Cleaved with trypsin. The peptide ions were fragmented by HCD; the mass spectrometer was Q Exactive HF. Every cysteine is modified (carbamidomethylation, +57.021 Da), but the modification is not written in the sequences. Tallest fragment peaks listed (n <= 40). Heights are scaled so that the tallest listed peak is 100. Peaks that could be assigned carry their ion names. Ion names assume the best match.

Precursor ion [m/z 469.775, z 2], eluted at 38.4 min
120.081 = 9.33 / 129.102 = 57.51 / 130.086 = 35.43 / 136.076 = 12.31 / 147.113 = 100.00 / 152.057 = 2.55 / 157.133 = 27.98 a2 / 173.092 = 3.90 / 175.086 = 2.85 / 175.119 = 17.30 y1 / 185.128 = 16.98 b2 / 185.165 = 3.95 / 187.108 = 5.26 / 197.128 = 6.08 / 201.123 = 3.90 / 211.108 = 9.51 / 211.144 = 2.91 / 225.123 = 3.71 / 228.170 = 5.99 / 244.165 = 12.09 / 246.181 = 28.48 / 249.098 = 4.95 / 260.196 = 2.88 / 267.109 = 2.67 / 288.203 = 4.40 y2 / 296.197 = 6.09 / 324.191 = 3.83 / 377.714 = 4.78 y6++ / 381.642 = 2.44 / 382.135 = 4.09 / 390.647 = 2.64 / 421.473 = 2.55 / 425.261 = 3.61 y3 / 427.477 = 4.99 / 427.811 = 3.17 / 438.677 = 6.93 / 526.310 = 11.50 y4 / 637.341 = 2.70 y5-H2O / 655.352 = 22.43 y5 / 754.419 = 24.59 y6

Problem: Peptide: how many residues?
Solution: It has 8 residues.

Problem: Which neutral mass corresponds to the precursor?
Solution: Neutral mass = 2 × (m/z − 1.00728) = 937.535 Da.

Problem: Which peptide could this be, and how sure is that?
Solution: ALVETHLR - very high, 99%

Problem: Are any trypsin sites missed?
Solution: Count: 0.